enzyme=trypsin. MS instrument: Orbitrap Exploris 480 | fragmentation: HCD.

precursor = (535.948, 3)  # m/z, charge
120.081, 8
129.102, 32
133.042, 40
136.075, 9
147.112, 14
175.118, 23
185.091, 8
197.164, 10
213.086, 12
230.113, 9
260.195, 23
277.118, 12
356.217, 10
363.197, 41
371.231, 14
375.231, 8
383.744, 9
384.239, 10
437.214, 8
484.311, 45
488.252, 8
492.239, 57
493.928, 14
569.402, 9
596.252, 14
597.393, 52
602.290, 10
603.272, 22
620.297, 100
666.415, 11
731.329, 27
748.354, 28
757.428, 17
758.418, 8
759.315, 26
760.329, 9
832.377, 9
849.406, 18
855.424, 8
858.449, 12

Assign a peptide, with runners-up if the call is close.
1. KLEILC[Carbamidomethyl]TQQESTR (99%)

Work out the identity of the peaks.
133.042 → imm C(cam)
175.118 → y1
230.113 → int. TQ
356.217 → int. LEI
363.197 → y3
371.231 → b3
484.311 → b4
488.252 → int. ILC[Carbamidomethyl]T
492.239 → y4
569.402 → a5
597.393 → b5
602.290 → y5-H2O
603.272 → y5-NH3
620.297 → y5
731.329 → y6-NH3
748.354 → y6
757.428 → b6
832.377 → y7-NH3
849.406 → y7

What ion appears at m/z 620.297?
m/z 620.297, ion y5, the last 5 residues (QESTR), charge 1+.

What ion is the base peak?
At m/z 620.297 the ion is y5, which denotes the last 5 residues (QESTR), charge 1+.

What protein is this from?
Coatomer subunit alpha (copa-1, Q9N4H7), residues 521 to 533.

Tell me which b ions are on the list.
b3, b4, b5 and b6.